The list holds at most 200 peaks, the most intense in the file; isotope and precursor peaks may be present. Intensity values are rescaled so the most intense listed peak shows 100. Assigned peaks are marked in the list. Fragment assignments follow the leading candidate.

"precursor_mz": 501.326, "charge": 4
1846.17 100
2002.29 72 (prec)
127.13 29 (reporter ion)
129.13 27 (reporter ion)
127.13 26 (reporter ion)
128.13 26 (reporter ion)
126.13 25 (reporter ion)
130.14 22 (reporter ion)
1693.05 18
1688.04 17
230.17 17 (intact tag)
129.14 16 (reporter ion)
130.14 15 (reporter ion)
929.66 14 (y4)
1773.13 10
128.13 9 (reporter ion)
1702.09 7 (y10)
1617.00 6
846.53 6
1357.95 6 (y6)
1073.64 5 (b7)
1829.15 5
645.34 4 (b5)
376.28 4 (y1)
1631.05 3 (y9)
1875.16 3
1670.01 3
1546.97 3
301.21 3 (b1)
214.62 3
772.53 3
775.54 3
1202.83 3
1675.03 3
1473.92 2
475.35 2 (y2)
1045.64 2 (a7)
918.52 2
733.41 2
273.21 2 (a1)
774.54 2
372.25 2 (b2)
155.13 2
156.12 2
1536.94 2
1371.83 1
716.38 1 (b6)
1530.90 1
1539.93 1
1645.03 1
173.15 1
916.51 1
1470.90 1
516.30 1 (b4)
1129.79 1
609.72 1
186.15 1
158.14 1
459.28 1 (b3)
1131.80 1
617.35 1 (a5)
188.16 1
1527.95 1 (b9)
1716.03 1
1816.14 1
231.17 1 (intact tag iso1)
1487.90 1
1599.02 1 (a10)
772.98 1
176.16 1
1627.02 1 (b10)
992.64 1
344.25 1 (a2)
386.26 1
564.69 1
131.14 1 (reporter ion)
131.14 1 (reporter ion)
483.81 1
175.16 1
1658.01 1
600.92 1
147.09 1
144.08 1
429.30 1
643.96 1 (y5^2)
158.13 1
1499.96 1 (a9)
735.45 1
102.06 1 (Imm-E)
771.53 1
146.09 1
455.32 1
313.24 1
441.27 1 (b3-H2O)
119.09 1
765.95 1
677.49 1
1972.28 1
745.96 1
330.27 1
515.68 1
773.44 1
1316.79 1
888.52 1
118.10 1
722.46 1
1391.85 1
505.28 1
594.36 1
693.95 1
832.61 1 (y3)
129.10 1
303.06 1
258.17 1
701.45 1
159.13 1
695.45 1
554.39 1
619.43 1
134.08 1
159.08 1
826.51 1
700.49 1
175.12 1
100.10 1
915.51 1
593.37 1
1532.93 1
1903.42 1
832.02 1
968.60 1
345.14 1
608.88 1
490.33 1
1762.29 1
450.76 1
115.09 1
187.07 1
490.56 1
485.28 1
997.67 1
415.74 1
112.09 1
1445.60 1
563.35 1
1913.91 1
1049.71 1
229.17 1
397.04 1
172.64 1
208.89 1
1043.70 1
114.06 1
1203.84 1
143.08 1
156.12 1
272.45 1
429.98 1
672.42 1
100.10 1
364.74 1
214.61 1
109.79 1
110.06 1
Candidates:
- (tmt)-AASGEAK(tmt)PK(tmt)VK(tmt), probability 99%
Modified residues: a TMT 6/10/11-plex tag on the N-terminus, a TMT 6/10/11-plex tag on K7, a TMT 6/10/11-plex tag on K9 and a TMT 6/10/11-plex tag on K11
Matched intensity: 59%
Backbone bonds with an ion: 10 of 10
Taxon: Homo sapiens
Stretches of unproven order: none

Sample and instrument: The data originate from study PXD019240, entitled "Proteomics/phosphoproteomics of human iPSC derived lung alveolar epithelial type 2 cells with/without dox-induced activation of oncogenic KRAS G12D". Sample origin: Homo sapiens. Sample conditions: strain: iPSC line with NKX2-1 GFP and SFTPC tdTomato reporters; material: iPSC-derived alveolar epithelial type 2 cells; genotype: doxycycline-inducible KRAS G12D in AAVS1; extract: whole proteome; tmt mix: doxycycline vs vehicle. Digest: trypsin. Spectrometer: Q Exactive HF-X. Charge deconvolution was applied to those fragments whose charge was readable.